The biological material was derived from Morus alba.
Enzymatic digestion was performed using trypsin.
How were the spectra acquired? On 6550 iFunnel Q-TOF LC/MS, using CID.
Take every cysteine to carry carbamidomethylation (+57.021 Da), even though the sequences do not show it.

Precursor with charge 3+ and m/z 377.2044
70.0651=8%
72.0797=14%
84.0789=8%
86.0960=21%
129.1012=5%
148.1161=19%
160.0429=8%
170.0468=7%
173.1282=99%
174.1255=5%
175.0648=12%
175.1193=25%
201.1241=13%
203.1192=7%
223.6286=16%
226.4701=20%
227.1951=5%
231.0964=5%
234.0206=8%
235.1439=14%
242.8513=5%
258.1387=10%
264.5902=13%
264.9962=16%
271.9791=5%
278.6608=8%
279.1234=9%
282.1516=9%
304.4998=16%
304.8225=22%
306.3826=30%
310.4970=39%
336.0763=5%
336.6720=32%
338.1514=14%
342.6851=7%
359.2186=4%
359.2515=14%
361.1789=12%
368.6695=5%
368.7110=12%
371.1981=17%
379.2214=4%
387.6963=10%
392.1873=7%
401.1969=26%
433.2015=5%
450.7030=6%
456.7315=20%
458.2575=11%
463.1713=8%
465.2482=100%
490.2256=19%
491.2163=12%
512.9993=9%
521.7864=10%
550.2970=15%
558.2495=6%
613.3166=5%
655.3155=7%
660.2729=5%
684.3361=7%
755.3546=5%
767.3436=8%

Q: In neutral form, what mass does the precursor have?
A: M = (m/z − 1.00728) × 3 = 1128.591 Da.

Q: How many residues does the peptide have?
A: It has 9 residues.

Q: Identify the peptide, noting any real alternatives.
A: SLKEPERDR (prob. 0.99)

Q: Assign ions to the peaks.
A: 70.07 P immonium | 86.10 L/I immonium | 173.13 a2+ | 175.12 y1+ | 201.12 b2+ | 223.63 y3++ | 310.50 y7+++ | 336.67 y5++ | 342.69 b6++ | 371.20 precursor-H2O+++ | 392.19 y6-H2O++ | 401.20 y6++ | 456.73 y7-NH3++ | 458.26 b4+ | 465.25 y7++ | 521.79 y8++ | 655.32 y5-NH3+